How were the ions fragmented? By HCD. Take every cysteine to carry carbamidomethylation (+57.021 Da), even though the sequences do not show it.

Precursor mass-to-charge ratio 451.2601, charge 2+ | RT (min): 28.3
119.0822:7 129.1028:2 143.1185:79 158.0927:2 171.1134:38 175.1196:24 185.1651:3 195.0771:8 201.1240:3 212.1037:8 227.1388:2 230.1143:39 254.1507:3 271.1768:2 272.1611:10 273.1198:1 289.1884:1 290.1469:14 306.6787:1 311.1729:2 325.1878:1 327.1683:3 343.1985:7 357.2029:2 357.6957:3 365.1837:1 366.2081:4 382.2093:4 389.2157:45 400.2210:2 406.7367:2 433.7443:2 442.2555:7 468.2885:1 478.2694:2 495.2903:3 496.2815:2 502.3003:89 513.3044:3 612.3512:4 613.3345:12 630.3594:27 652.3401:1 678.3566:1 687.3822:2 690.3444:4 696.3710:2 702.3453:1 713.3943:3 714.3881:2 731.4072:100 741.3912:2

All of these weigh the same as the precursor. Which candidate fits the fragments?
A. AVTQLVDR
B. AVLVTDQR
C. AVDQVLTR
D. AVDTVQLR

Result: A, AVTQLVDR. A count of matched b and y ions gives 11 for A, 4 for B, 4 for C and 4 for D.

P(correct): 99%
Peak assignments: 175.1196 (y1 +R); 290.1469 (y2 +D); 389.2157 (y3 +V); 502.3003 (y4 +L); 630.3594 (y5 +Q); 731.4072 (y6 +T); 366.2081 (y6++); 171.1134 (b2 +AV); 272.1611 (b3 +T); 400.2210 (b4 +Q); 513.3044 (b5 +L); 158.0927 (y1-NH3); 273.1198 (y2-NH3); 612.3512 (y5-H2O); 613.3345 (y5-NH3); 306.6787 (y5-H2O++); 713.3943 (y6-H2O); 357.2029 (y6-H2O++); 357.6957 (y6-NH3++); 406.7367 (y7-H2O++); 254.1507 (b3-H2O); 382.2093 (b4-H2O); 495.2903 (b5-H2O); 496.2815 (b5-NH3); 143.1185 (a2); 442.2555 (precursor-H2O++); 201.1240 (internal VT); 212.1037 (internal TQ-H2O); 230.1143 (internal TQ); 325.1878 (internal TQL-H2O); 343.1985 (internal TQL)